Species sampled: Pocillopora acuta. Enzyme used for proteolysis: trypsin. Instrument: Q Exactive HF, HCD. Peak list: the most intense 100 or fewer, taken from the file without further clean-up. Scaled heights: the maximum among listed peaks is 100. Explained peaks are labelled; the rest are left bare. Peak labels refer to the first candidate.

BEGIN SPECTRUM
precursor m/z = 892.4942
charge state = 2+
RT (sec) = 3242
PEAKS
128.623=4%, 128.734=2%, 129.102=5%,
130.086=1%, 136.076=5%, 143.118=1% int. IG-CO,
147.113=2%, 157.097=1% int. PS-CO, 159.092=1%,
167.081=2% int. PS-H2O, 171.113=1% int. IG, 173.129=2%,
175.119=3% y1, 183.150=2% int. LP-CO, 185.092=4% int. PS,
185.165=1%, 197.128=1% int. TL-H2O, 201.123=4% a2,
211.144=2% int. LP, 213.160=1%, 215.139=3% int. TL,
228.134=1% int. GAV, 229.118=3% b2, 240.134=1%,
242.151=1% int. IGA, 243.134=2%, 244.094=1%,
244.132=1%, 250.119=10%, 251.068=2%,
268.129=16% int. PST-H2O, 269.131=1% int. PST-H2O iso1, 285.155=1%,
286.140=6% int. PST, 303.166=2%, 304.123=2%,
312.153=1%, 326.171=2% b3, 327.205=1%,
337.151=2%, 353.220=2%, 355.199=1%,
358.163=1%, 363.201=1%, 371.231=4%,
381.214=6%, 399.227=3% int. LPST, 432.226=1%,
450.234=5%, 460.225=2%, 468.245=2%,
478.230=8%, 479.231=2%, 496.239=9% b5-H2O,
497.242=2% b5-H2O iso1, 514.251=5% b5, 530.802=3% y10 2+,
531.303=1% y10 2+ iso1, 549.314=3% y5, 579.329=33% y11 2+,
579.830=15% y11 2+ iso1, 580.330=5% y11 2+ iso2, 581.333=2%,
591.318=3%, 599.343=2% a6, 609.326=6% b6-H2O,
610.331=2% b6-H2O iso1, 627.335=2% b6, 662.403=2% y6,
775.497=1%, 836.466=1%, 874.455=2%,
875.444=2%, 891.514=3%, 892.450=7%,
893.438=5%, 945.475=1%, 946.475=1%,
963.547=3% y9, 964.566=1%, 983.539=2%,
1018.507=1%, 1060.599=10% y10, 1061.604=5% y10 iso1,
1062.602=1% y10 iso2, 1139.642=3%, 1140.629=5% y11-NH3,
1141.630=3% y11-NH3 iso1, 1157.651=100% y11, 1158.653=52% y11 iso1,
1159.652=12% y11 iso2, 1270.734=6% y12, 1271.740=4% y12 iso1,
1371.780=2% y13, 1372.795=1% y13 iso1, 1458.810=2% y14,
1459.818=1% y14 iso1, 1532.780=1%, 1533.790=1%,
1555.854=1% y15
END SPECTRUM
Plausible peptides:
1. DLPSTLPPGMLIGAVFR	confident, 99%
Mods: none; Precursor neutral mass: 1782.974 Da; Order not shown by the fragments: D1-L2, G9-L11, G13-F16